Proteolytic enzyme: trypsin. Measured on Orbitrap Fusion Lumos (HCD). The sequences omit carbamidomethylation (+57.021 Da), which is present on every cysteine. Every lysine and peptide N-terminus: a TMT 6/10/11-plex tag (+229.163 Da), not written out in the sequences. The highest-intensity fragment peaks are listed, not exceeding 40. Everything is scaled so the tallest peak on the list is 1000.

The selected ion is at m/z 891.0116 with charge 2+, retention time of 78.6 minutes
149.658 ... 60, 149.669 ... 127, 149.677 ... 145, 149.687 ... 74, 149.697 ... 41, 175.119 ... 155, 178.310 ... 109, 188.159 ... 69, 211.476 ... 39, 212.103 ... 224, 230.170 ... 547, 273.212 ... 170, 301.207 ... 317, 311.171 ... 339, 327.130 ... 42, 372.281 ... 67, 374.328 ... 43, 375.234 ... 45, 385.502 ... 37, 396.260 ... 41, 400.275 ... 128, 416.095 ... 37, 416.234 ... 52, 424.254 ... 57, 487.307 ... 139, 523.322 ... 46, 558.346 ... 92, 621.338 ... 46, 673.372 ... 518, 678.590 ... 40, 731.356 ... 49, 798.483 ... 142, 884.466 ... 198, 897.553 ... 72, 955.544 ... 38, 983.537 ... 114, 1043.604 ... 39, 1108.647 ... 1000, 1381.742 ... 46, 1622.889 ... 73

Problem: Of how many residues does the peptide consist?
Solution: Its length is 15 residues.

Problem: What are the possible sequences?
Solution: AVSADPNVPNVIVTR
Match confidence: very strong
Not ruled out: -

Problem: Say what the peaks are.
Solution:
175.12  y1
212.10  internal-PN
230.17  whole tag
273.21  a1
301.21  b1
311.17  internal-PNV
327.13  internal-DPN
372.28  a2
375.23  y3
400.28  b2
424.25  internal-PNVI
487.31  b3
523.32  internal-PNVIV
558.35  b4
621.34  internal-PNVPNV
673.37  b5
798.48  y7
884.47  b7
897.55  y8
955.54  a8
983.54  b8
1108.65  y10
1381.74  y13

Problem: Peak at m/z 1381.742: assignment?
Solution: The ion y13 gives the peak at m/z 1381.742; it corresponds to the last 13 residues (SADPNVPNVIVTR), charge 1+.

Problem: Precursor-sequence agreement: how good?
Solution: The error is +2.3 ppm relative to the theoretical m/z of 891.0096.